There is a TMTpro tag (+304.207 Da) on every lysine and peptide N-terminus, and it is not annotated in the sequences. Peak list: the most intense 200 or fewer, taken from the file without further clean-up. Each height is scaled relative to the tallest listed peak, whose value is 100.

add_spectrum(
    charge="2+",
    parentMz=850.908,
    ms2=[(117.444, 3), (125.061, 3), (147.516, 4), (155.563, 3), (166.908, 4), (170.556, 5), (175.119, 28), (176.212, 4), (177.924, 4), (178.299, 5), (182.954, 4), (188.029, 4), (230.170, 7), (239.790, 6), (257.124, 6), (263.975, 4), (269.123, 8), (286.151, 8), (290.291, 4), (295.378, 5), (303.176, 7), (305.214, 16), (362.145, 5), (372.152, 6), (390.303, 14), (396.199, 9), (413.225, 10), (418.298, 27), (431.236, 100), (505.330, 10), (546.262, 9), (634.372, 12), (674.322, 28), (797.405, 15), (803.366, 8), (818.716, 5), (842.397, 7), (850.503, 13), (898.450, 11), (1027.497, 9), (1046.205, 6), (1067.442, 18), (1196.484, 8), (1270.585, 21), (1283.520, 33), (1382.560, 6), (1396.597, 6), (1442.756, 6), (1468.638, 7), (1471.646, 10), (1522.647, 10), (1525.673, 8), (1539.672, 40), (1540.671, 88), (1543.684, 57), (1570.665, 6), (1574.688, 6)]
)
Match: LSEM[Dioxidation]TEQDQQR
How sure: 90%
Molecular formula: C61[13C]7H114N18[15N]2O28S; Bond coverage: 10 of 10; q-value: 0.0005; Protein: Creatine kinase S-type, mitochondrial (Ckmt2, Q6P8J7); Residues: 210-220; Taxon: Mus musculus; Order taken from the database: none
Assignments:
175.12,y1
257.12,internal QQ
286.15,y2-NH3
303.18,y2
305.21,tag ion
372.15,internal QDQ
390.30,a1
413.23,y3-H2O
418.30,b1
431.24,y3
505.33,b2
546.26,y4
634.37,b3
674.32,y5
797.41,b4
803.37,y6
842.40,p-NH3++
898.45,b5
1027.50,b6
1067.44,y8
1196.48,y9
1270.59,b8
1283.52,y10

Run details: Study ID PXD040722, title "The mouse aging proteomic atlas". This one is from Mus musculus. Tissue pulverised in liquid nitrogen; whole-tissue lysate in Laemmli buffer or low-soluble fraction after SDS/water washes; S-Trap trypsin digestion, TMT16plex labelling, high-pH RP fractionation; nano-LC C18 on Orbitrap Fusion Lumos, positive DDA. Conditions of this sample: strain: C57BL/6J; genotype: wild type; mixed in run: ages 6, 15, 24 and 30 months. Protease used: trypsin. Tandem mass spectra were obtained on Orbitrap Fusion Lumos.